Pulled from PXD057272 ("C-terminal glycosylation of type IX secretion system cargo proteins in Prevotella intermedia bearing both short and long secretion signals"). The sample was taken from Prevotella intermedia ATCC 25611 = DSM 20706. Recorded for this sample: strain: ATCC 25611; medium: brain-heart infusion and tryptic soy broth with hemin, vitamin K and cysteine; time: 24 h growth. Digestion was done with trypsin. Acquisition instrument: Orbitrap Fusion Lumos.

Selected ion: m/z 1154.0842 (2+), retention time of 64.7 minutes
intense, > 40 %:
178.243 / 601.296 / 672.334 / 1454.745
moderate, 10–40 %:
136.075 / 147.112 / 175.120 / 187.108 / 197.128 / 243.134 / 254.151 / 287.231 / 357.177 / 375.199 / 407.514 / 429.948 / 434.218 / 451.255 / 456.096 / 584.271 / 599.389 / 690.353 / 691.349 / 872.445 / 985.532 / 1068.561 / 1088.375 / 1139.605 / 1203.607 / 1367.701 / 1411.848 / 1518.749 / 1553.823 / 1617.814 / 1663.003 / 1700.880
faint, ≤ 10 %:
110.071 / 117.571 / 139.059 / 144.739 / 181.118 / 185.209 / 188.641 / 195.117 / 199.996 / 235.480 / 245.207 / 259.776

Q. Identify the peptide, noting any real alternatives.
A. SVLENFVSDIAM[+15.9949]LSLAPEAER
Estimated confidence: near certain

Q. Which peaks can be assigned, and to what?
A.
175.120 → y1
187.108 → b2
243.134 → internal LE
357.177 → internal LEN
375.199 → y3
584.271 → y5-NH3
601.296 → y5
672.334 → y6
690.353 → b6
872.445 → y8
985.532 → y9
1139.605 → y11-CH4SO
1203.607 → y11
1454.745 → y14-CH4SO
1518.749 → y14
1553.823 → y15-CH4SO
1617.814 → y15
1700.880 → y16-CH4SO

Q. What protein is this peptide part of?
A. Tetratricopeptide repeat protein (CLI71_11495, A0A2A6ECS8), residues 114 to 134; number of other genes with the same peptide: 12.